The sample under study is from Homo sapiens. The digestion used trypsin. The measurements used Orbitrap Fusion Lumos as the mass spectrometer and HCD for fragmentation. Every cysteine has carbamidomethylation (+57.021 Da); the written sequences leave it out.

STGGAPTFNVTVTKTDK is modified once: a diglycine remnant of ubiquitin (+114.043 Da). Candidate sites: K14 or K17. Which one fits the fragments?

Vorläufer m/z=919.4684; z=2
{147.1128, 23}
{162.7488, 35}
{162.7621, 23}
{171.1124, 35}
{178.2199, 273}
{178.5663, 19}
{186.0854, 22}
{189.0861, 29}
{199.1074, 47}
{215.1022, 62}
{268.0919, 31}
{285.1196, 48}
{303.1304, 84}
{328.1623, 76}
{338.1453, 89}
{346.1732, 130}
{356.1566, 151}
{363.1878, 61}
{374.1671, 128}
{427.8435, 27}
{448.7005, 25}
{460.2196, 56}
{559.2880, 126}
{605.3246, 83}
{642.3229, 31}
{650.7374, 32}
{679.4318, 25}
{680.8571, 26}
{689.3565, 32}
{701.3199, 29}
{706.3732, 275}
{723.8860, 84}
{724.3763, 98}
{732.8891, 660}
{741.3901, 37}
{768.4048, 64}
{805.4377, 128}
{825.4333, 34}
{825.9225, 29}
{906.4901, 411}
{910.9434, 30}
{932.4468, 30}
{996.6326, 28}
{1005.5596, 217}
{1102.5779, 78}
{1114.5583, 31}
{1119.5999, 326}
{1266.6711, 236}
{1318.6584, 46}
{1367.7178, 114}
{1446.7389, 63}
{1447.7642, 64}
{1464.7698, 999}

K14 fits y1 at 147.1128 and y3 at 363.1878; the alternative, K17, fails to. The answer is K14, corresponding to STGGAPTFNVTVTK[GG]TDK.

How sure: 0.99
Annotated peaks: {"y1": 147.1128, "y3": 363.1878, "y4": 605.3246, "y5": 706.3732, "y6": 805.4377, "y7": 906.4901, "y8": 1005.5596, "y9": 1119.5999, "y10": 1266.6711, "y11": 1367.7178, "y12": 1464.7698, "y12^2": 732.8891, "y13^2": 768.4048, "y15^2": 825.4333, "b2": 189.0861, "b4": 303.1304, "b5": 374.1671, "b10": 932.4468, "y9-NH3": 1102.5779, "y12-H2O^2": 723.8860, "y12-NH3^2": 724.3763, "b4-H2O": 285.1196, "b5-H2O": 356.1566, "b8-H2O": 701.3199, "b12-H2O": 1114.5583, "a5": 346.1732, "internal PT-CO": 171.1124, "internal GGA": 186.0854, "internal PT": 199.1074, "internal PTFN": 460.2196, "internal PTFNV": 559.2880}